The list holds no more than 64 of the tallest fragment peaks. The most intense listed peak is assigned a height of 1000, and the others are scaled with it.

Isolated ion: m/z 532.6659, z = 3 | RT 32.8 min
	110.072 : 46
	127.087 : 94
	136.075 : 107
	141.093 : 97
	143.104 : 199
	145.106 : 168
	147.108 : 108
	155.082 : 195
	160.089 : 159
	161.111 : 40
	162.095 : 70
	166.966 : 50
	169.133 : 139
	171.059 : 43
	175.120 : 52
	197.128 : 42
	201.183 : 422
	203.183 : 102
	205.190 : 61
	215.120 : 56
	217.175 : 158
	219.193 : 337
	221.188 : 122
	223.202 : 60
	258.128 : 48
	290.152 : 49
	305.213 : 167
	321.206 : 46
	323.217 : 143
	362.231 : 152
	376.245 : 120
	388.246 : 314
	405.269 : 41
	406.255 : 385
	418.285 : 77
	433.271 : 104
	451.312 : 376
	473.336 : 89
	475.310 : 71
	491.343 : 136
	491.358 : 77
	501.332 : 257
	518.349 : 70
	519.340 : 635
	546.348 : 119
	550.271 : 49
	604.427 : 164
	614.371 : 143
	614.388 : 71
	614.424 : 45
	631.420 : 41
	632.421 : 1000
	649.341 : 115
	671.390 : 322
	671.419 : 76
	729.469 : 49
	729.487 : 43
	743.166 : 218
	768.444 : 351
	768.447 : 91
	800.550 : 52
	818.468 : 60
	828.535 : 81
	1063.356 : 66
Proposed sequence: (itraq8)-TLLPVPGYK(itraq8) (99%)
Modifications: an iTRAQ 8-plex tag on the N-terminus and an iTRAQ 8-plex tag on K9 | Molecular formula: C62[13C]14H126N16[15N]2O18 | Precursor error: -9.3 ppm | Explained intensity: 40% | Bonds covered: 8 of 8 | From protein: Valine--tRNA ligase (Vars1, Q9Z1Q9) | Position in protein: 498-506 | Measured neutral mass: 1594.976 Da
Labelled peaks: Imm-Y 136.08 | b1 406.26 | y1 451.31 | a2 491.34 | b2-H2O 501.33 | b2 519.34 | a3 604.43 | y2 614.37 | b3 632.42 | y3 671.39 | b4 729.47 | y4 768.45 | a5 800.55 | b5 828.54

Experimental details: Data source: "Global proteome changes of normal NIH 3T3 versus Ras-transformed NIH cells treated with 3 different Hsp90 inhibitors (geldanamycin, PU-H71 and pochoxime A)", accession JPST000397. Source organism: Mus musculus. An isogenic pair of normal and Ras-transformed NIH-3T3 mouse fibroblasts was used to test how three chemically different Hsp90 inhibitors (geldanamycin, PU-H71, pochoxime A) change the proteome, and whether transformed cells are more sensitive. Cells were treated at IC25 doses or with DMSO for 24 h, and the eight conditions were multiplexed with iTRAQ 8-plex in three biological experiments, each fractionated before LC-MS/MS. Experimental condition: material: cultured fibroblast cells; time: 24 h treatment; medium: DMEM with 10% fetal bovine serum; mixed in run: normal NIH-3T3 and Ras-transformed NIH-3T3 cells treated with vehicle (DMSO), geldanamycin, PU-H71 or pochoxime A. Cleavage enzyme: trypsin. The mass spectrometer used for acquisition was TripleTOF 5600.